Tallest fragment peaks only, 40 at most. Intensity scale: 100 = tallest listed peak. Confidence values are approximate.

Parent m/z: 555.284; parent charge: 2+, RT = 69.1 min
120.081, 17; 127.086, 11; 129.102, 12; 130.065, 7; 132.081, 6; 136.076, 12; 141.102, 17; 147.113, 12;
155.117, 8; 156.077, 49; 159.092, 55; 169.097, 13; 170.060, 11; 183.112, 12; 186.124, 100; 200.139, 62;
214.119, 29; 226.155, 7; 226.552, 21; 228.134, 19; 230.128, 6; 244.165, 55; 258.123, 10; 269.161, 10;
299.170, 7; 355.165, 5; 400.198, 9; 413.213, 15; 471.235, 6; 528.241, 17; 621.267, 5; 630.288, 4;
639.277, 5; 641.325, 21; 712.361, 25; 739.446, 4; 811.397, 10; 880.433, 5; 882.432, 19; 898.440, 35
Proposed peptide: NLAGTFFDPK
Certainty: 0.90
Modified residues: none; Intensity explained: 29%; Bonds covered: 4 of 9; Protein's organism: Fervidobacterium changbaicum; Measured neutral mass: 1108.553 Da; Residues whose order the peaks leave open: N1-L2, G4-D8
Labelled peaks: 147.11 = y1, 244.17 = y2, 811.40 = y7, 882.43 = y8, 228.13 = b2, 299.17 = b3, 129.10 = y1-H2O, 226.16 = y2-H2O, 200.14 = a2, 120.08 = imm F

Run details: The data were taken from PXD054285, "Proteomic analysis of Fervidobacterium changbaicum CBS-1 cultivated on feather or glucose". Species: Fervidobacterium changbaicum. Sample conditions: strain: CBS-1; genome: CP026721. Enzyme used for proteolysis: trypsin. Instrument: Orbitrap Exploris 480.